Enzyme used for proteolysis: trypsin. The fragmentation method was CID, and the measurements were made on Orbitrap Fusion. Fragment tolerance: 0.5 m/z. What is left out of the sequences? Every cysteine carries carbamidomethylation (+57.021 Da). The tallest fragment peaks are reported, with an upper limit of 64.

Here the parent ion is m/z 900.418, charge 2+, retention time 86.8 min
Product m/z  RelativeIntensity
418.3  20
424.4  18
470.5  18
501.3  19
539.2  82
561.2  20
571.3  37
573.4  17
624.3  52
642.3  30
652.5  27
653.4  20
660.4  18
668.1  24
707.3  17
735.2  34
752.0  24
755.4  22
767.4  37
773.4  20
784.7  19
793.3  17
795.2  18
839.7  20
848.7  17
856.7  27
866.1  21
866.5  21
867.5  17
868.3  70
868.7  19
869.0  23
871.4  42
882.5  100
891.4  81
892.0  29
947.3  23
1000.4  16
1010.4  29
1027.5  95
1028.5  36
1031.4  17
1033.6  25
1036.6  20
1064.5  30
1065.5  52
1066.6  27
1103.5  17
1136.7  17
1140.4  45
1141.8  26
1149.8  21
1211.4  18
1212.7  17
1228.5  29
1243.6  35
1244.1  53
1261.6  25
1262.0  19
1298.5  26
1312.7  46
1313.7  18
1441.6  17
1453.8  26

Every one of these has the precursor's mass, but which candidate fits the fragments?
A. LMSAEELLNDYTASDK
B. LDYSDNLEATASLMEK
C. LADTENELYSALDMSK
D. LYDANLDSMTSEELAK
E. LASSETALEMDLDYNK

LASSETALEMDLDYNK, choice E. Matches (b and y ions) = 1 for A, 0 for B, 3 for C, 2 for D and 13 for E.

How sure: high
Ion assignments:
- y3, 424.4
- y4, 539.2
- y5, 652.5
- y6, 767.4
- y8, 1027.5
- y9, 1140.4
- y10, 1211.4
- y11, 1312.7
- y12, 1441.6
- b7, 660.4
- b8, 773.4
- b10, 1033.6
- b12, 1261.6
- y8-NH3, 1010.4
- b7-H2O, 642.3
- b8-H2O, 755.4
- b12-H2O, 1243.6
- a6, 561.2
- p-H2O^2, 891.4
- y8 M+1, 1028.5
- y11 M+1, 1313.7